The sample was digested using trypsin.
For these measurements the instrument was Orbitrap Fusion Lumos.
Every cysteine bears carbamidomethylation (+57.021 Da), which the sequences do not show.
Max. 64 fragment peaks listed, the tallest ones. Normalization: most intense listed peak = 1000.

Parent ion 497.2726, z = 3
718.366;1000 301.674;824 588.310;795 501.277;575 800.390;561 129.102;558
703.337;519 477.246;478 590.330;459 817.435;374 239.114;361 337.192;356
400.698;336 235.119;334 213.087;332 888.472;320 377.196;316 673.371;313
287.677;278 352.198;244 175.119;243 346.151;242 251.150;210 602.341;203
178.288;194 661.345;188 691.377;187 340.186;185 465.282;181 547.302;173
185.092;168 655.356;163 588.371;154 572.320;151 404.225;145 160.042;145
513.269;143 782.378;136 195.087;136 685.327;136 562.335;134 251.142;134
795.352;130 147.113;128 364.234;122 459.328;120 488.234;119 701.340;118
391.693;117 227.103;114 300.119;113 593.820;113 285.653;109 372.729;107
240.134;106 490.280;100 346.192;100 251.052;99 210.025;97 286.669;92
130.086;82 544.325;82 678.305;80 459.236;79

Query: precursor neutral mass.
The expression (m/z − 1.00728) × 3 evaluates to 1488.796 Da.

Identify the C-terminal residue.
Residue: arginine (R).

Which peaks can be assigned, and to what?
175.119 = y1 +R, 377.196 = y3 +MA, 490.280 = y4 +I, 547.302 = y5 +G, 661.345 = y6 +N, 718.366 = y7 +G, 817.435 = y8 +V, 888.472 = y9 +A, 513.269 = y10++ +H, 239.114 = b2 +TH, 352.198 = b3 +L, 465.282 = b4 +L, 602.341 = b5 +H, 301.674 = b5++, 673.371 = b6 +A, 337.192 = b6++, 701.340 = y7-NH3, 364.234 = int. HLL

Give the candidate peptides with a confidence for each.
1) THLLHAVGNGIMAR, probability 99%

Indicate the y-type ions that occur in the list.
y1, y3, y4, y5, y6, y7, y8, y9 and y10.

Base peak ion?
m/z 718.366: y7, the last 7 residues (GNGIMAR), charge 1+.

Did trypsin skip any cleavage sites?
No missed sites.